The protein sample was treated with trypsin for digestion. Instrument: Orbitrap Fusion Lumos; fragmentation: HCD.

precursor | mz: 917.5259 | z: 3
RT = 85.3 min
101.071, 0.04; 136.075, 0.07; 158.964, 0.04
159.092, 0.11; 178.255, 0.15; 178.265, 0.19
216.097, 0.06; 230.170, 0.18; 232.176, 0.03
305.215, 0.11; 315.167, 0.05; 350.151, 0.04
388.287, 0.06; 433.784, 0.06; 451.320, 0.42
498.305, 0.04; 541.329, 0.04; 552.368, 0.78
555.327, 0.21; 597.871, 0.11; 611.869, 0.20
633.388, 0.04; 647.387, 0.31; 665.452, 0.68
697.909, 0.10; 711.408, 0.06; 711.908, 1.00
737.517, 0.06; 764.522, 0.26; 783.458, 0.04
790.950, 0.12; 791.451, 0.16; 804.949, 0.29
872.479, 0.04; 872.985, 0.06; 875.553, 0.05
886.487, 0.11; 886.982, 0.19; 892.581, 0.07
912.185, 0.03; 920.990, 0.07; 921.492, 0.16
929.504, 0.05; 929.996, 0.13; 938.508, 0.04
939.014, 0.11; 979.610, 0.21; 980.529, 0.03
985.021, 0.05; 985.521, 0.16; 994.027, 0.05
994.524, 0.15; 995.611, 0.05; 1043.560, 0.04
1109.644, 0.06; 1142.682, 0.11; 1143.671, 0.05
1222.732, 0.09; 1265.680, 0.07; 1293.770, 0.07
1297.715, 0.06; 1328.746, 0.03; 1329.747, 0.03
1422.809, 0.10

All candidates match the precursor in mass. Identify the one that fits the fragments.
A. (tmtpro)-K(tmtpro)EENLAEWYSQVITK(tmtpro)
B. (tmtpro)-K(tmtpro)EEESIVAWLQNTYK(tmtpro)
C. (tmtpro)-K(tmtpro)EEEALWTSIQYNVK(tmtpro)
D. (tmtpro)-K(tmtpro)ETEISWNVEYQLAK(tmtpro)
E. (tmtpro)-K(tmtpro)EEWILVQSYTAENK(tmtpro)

Best fit: A
b and y ions matched in the spectrum: 25 for A, 5 for B, 5 for C, 4 for D and 5 for E.

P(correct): 0.99
Identified fragments: 101.071 imm. Q | 136.075 imm. Y | 159.092 imm. W | 216.097 int(SQ) | 305.215 intact tag | 315.167 int(SQV) | 350.151 int(WY) | 433.784 b2²⁺ | 451.320 y1 | 498.305 b3²⁺ | 552.368 y2 | 555.327 b4²⁺ | 611.869 b5²⁺ | 647.387 b6²⁺ | 665.452 y3 | 711.908 b7²⁺ | 737.517 b1 | 764.522 y4 | 804.949 b8²⁺ | 875.553 y5-NH3 | 886.487 b9²⁺ | 886.982 b9²⁺ M+1 | 892.581 y5 | 920.990 b10-H2O²⁺ | 929.996 b10²⁺ | 979.610 y6 | 985.021 b11-H2O²⁺ | 985.521 b11-NH3²⁺ | 994.027 b11²⁺ | 995.611 b3 | 1043.560 b12²⁺ | 1109.644 b4 | 1142.682 y7 | 1222.732 b5 | 1293.770 b6 | 1328.746 y8 | 1329.747 y8 M+1 | 1422.809 b7